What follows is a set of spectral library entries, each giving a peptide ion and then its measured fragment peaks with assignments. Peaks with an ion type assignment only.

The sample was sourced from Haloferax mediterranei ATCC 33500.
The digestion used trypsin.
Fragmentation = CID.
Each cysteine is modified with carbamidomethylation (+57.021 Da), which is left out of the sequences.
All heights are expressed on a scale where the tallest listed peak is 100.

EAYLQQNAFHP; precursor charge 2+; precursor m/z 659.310
mass:70.065, intensity:18, annotation:imm(P)
mass:86.095, intensity:63, annotation:imm(L/I)
mass:101.070, intensity:8, annotation:imm(Q)
mass:110.070, intensity:6, annotation:imm(H)
mass:116.070, intensity:14, annotation:y1
mass:136.075, intensity:100, annotation:imm(Y)
mass:173.093, intensity:16, annotation:a2
mass:201.086, intensity:49, annotation:b2
mass:235.119, intensity:18, annotation:y2-H2O
mass:242.147, intensity:43, annotation:int(LQ)
mass:249.161, intensity:18, annotation:int(YL-CO)
mass:253.130, intensity:31, annotation:y2
mass:277.152, intensity:16, annotation:int(YL)
mass:346.138, intensity:13, annotation:b3-H2O
mass:364.148, intensity:43, annotation:b3
mass:400.193, intensity:18, annotation:y3
mass:405.210, intensity:8, annotation:int(YLQ)
mass:412.687, intensity:10, annotation:y7-NH3 2+
mass:421.195, intensity:6, annotation:y7 2+
mass:459.229, intensity:19, annotation:b4-H2O
mass:471.241, intensity:11, annotation:y4
mass:477.231, intensity:28, annotation:b4
mass:477.748, intensity:10, annotation:y8 2+
mass:550.765, intensity:6, annotation:y9-NH3 2+
mass:559.267, intensity:32, annotation:y9 2+
mass:568.245, intensity:6, annotation:y5-NH3
mass:585.275, intensity:22, annotation:y5
mass:586.265, intensity:15, annotation:y10-NH3 2+
mass:587.280, intensity:14, annotation:b5-H2O
mass:605.284, intensity:20, annotation:b5
mass:650.313, intensity:10, annotation:precursor-H2O 2+
mass:650.813, intensity:11, annotation:precursor-NH3 2+
mass:696.303, intensity:13, annotation:y6-NH3
mass:713.337, intensity:45, annotation:y6
mass:716.319, intensity:11, annotation:b6-NH3
mass:733.340, intensity:7, annotation:b6
mass:824.376, intensity:12, annotation:y7-NH3
mass:841.390, intensity:40, annotation:y7
mass:954.474, intensity:21, annotation:y8
mass:1117.531, intensity:10, annotation:y9
Estimated probability: 90%

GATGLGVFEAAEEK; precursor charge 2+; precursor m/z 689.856
mass:86.097, intensity:25, annotation:imm(L/I)
mass:101.071, intensity:100, annotation:a2
mass:228.134, intensity:35, annotation:int(GLG)
mass:269.123, intensity:35, annotation:b4-H2O
mass:276.154, intensity:41, annotation:y2
mass:372.226, intensity:44, annotation:a5
mass:382.211, intensity:31, annotation:b5-H2O
mass:400.219, intensity:55, annotation:b5
mass:476.231, intensity:46, annotation:y4
mass:538.301, intensity:29, annotation:b7-H2O
mass:547.271, intensity:35, annotation:y5
mass:556.310, intensity:22, annotation:b7
mass:617.295, intensity:26, annotation:y12-NH3 2+
mass:676.310, intensity:42, annotation:y6
mass:681.342, intensity:38, annotation:precursor-NH3 2+
mass:805.362, intensity:26, annotation:y7-H2O
mass:823.378, intensity:81, annotation:y7
mass:922.468, intensity:34, annotation:y8
mass:979.472, intensity:92, annotation:y9
Estimated probability: 90%

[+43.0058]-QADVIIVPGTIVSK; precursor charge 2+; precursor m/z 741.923
mass:144.078, intensity:12, annotation:a1
mass:147.113, intensity:6, annotation:y1
mass:172.073, intensity:54, annotation:b1
mass:286.137, intensity:7, annotation:int(ADV)
mass:333.210, intensity:21, annotation:y3
mass:358.135, intensity:65, annotation:b3
mass:440.184, intensity:3, annotation:b4-NH3
mass:457.204, intensity:100, annotation:b4
mass:570.285, intensity:52, annotation:b5
mass:666.354, intensity:5, annotation:b6-NH3
mass:683.375, intensity:5, annotation:b6
mass:684.401, intensity:5, annotation:y7-NH3
mass:701.414, intensity:81, annotation:y7
mass:764.420, intensity:5, annotation:b7-H2O
mass:782.448, intensity:19, annotation:b7
mass:800.478, intensity:34, annotation:y8
mass:913.563, intensity:48, annotation:y9
mass:1009.639, intensity:5, annotation:y10-NH3
mass:1026.646, intensity:38, annotation:y10
mass:1125.708, intensity:8, annotation:y11
mass:1132.625, intensity:8, annotation:b11-H2O
mass:1240.733, intensity:8, annotation:y12
mass:1311.773, intensity:4, annotation:y13
Estimated probability: 90%